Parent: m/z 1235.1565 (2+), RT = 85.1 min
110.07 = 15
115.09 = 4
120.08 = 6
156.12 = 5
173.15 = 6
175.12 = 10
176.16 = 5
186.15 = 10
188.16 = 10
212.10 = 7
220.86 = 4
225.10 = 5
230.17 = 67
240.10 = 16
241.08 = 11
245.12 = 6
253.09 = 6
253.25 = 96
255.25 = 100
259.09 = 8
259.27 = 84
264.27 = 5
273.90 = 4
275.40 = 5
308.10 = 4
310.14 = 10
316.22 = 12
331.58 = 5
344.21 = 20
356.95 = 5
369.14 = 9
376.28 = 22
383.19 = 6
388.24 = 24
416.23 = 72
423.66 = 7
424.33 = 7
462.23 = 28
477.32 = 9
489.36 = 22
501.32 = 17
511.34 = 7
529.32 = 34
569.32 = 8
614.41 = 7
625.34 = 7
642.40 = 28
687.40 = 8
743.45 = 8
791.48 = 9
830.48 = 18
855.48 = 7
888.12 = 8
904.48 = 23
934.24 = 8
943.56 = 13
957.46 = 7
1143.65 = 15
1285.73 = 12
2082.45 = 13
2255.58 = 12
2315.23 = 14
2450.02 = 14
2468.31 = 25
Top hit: (+229.16)-GEILTSLAELGHDLTLDEASR
Confidence: very strong
Alternative assignments: n/a
Mods: a TMT 6/10/11-plex tag on the N-terminus | Calculated mass: 2468.2961 Da | Precursor mass error: +0.9 ppm | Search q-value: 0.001 | Source protein: Aminopeptidase (KIW84_051242, A0A9D4WJM1) | Species: Pisum sativum | Neutral mass: 2468.298 Da | Stretches of unproven order: G1-E2, A8-E9, L10-D13, L14-D17, E18-S20
Annotation:
175.12 y1
462.23 y4
904.48 y8
416.23 b2
529.32 b3
642.40 b4
743.45 b5
830.48 b6
943.56 b7
1143.65 b9
245.12 y2-NH3
388.24 a2
501.32 a3
614.41 a4
110.07 immonium H
230.17 whole tag

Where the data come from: This sample is of Lathyrus oleraceus subsp. oleraceus origin. The sample: material: seed protein isolate. Cleavage enzyme: trypsin. Acquisition was done on Q Exactive.